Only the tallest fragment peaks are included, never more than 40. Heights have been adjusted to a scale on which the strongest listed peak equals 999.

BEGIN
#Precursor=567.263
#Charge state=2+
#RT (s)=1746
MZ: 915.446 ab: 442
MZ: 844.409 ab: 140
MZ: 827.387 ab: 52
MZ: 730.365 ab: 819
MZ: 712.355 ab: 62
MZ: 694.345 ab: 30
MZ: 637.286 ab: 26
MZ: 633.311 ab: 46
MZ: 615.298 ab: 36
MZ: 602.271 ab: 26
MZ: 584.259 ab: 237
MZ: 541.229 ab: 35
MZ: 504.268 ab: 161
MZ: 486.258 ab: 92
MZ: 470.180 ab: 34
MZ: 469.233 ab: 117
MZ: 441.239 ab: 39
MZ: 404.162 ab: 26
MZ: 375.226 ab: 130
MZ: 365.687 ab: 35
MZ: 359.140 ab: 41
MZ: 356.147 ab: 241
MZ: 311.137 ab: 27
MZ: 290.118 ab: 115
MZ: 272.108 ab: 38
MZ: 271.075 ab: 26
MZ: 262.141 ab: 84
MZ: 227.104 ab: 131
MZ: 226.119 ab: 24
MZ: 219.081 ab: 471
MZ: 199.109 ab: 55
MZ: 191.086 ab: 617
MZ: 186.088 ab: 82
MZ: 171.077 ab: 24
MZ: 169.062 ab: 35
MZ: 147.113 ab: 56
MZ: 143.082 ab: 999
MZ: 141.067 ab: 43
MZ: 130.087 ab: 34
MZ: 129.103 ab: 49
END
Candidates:
1. SMANPEELDK	99%
Elemental formula: C46H76N12O19S
Share of listed intensity explained: 76%
Backbone bonds with an ion: 8 of 9
Protein match: Forkhead box protein N4 (FOXN4, Q96NZ1)
Residues whose order the peaks leave open: S1-M2
Peak labels:
y(6)	730.365
a(2)	191.086
b(2)	219.081
y(8)	915.446
internal PEE	356.147
internal PEELD	584.259
y(4)	504.268
y(7)	844.409
internal PE	227.104
y(3)	375.226
internal PEEL	469.233
b(3)	290.118
y(4)-H2O	486.258
y(2)	262.141
internal AN	186.088
y(6)-H2O	712.355
y(1)	147.113
internal PE-CO	199.109
y(7)-NH3	827.387
y(1)-H2O	129.103
y(5)	633.311
b(3)-H2O	272.108
y(5)-H2O	615.298
y(6)++	365.687
y(1)-NH3	130.087
b(4)	404.162

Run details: The specimen is from Homo sapiens. Proteins were proteolysed with trypsin. Fragmentation = HCD.